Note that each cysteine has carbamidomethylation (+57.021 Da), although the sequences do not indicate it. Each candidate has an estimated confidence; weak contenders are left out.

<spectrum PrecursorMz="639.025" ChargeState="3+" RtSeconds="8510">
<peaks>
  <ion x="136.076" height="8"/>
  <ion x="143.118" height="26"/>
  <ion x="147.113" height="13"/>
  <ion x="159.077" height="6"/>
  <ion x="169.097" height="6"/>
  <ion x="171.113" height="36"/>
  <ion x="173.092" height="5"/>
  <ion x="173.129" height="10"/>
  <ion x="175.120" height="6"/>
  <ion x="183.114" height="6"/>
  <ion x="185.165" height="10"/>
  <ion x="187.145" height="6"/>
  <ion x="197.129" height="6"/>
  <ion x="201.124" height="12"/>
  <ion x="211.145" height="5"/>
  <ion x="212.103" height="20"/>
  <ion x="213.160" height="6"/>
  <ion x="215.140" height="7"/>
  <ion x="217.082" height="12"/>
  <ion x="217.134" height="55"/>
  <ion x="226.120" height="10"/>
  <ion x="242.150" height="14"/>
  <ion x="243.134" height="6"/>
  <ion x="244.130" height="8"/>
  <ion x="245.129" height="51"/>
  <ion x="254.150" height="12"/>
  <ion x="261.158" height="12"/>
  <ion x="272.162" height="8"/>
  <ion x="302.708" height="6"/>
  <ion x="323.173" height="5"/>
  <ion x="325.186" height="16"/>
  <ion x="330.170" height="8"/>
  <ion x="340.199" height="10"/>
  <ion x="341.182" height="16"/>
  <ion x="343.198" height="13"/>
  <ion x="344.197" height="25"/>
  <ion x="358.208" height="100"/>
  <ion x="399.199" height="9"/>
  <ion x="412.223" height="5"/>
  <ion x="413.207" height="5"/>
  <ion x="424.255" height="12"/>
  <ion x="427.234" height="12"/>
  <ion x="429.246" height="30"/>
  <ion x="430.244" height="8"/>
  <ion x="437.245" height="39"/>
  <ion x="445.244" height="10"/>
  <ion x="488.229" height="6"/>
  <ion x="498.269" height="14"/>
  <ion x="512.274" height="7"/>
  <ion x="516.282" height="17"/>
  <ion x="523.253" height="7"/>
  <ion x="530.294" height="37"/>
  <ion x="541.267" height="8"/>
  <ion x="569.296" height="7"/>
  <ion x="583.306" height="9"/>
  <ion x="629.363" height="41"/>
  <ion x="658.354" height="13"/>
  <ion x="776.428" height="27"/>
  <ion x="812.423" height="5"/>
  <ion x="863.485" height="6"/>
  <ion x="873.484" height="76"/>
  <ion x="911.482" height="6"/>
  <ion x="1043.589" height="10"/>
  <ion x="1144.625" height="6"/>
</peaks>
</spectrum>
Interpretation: VAATVSELTGLPFVTAPNK
Conf.: 99%
Formula: C87H143N21O27 | Monoisotopic mass: 1914.0462 Da | Cleavages seen: 12 of 18 | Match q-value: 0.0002 | Source protein: Probable fumarate hydratase, mitochondrial (fum-1, O17214) | Species: Caenorhabditis elegans | Neutral mass: 1914.053 Da | Order not shown by the fragments: V1-A2, V5-T9, G10-L11
Explained peaks:
143.118 → a2
147.113 → y1
159.077 → int TG
169.097 → int AP
171.113 → b2
173.092 → int AT
173.129 → int TV-CO
183.114 → int TV-H2O
187.145 → int LT-CO
197.129 → int LT-H2O
201.124 → int TV
211.145 → int LP
212.103 → int PN
215.140 → int LT
217.082 → int SE
217.134 → int PF-CO
242.150 → b3
243.134 → int EL
244.130 → y2-NH3
245.129 → int PF
254.150 → int ATV-H2O
261.158 → y2
272.162 → int ATV
325.186 → b4-H2O
340.199 → y3-H2O
341.182 → y3-NH3
343.198 → b4
344.197 → int PFV
358.208 → y3
412.223 → y4-NH3
424.255 → b5-H2O
429.246 → y4
437.245 → y8^2
445.244 → int PFVT
516.282 → int PFVTA
530.294 → y5
629.363 → y6
776.428 → y7
873.484 → y8
911.482 → b10-H2O
1043.589 → y10

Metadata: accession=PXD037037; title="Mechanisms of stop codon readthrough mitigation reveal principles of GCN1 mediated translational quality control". Organisms in this study: Caenorhabditis elegans and Homo sapiens. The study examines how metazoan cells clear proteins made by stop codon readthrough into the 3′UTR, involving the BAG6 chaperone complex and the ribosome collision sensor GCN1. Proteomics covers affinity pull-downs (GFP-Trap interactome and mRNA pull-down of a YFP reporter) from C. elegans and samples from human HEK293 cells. Proteolysis: trypsin. The spectra come from Q Exactive HF, and fragmentation was by HCD.